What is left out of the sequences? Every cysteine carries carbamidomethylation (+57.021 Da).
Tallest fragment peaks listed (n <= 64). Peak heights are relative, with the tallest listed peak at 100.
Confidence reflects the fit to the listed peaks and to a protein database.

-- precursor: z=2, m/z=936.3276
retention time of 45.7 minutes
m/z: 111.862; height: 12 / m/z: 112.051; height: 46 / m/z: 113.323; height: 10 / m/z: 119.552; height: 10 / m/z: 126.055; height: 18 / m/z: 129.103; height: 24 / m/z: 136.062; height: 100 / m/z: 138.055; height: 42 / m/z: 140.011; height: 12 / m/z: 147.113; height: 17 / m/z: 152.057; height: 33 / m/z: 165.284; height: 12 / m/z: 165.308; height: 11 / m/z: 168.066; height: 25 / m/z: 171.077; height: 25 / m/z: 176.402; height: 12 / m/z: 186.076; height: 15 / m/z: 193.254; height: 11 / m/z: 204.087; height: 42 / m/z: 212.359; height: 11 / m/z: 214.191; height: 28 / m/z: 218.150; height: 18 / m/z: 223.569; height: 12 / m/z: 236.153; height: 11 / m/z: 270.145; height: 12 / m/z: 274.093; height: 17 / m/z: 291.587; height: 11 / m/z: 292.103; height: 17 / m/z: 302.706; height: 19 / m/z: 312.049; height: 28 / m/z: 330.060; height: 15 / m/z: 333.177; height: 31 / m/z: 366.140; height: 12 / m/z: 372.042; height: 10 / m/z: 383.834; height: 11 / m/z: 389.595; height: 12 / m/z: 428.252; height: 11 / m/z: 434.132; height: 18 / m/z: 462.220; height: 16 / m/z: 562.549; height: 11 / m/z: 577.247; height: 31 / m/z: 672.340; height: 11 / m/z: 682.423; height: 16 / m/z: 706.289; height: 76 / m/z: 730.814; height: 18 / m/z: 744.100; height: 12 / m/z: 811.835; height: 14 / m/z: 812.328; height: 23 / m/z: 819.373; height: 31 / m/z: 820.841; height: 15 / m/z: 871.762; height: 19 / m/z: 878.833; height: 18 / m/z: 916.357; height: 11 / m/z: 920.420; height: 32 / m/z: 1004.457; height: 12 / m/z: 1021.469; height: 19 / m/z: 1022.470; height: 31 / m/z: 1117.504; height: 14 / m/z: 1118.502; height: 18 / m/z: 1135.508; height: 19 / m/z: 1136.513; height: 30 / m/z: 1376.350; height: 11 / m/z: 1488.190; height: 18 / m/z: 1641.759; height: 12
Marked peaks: 147.113 y1 | 218.150 y2 | 333.177 y3 | 462.220 y4 | 577.247 y5 | 706.289 y6 | 819.373 y7 | 920.420 y8 | 1021.469 y9 | 1135.508 y10 | 129.103 y1-H2O | 1117.504 y10-H2O | 1118.502 y10-H2O isotope
Putative peptide: ES[+79.9663]SDS[+79.9663]ANTTIEDEDAK (0.40); alternatively ESS[+79.9663]DS[+79.9663]ANTTIEDEDAK (0.35); alternatively ES[+79.9663]S[+79.9663]DSANTTIEDEDAK (0.20)
Protein: Calcium/calmodulin-dependent protein kinase type II subunit beta (CAMK2B, Q13554)
Organism: Homo sapiens

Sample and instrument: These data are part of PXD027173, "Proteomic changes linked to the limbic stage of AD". This sample is of Homo sapiens origin. Sample conditions: material: brain tissue, hippocampal formation; clinical group: Alzheimer's disease (Braak stage III-IV); extract: Fe(III)-IMAC phosphopeptide enrichment. Digestion enzyme: trypsin. Instrument = Q Exactive HF; fragmentation = HCD.